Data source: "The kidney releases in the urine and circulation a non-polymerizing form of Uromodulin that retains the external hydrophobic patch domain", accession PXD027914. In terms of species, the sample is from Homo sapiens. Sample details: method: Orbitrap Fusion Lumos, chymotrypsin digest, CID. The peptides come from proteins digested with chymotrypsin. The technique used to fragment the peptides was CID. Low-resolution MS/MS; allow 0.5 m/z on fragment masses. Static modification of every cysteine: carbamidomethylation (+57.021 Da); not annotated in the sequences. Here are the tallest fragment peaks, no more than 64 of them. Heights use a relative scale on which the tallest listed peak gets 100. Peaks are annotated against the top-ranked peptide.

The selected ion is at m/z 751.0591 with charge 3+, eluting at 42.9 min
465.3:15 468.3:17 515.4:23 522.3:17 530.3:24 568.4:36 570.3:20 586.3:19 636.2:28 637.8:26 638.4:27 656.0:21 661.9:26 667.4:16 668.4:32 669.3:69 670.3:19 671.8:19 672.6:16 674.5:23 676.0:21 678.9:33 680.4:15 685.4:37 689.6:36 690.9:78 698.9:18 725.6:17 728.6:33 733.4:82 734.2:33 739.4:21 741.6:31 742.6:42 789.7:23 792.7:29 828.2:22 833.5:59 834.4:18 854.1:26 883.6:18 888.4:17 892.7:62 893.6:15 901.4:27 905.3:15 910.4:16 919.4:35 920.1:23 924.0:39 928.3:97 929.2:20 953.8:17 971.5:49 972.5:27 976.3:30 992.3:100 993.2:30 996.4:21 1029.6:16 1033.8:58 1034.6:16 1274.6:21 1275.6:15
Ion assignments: 468.3: y4, 515.4: b9++, 568.4: y10++, 661.9: b18+++, 668.4: y6, 671.8: b12++, 674.5: b6, 676.0: y12++, 689.6: y18+++, 690.9: b19+++, 725.6: y13++, 728.6: b13++, 789.7: y14++, 792.7: b14++, 828.2: b15++, 854.1: y15++, 883.6: b16-H2O++ or b8-H2O, 892.7: b16++, 901.4: b8, 919.4: y16++, 928.3: b17++, 976.3: y17++, 992.3: b18++, 1029.6: b9, 1033.8: y18++
Likeliest peptide: GKDLMEKVKSPELQAEAKSY (99%)
PTMs: none | Molecular formula: C98H163N25O33S | Calculated mass: 2250.1566 Da | Error: -0.5 ppm | Bonds covered: 17 of 19 | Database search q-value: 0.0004 | Taxon: Homo sapiens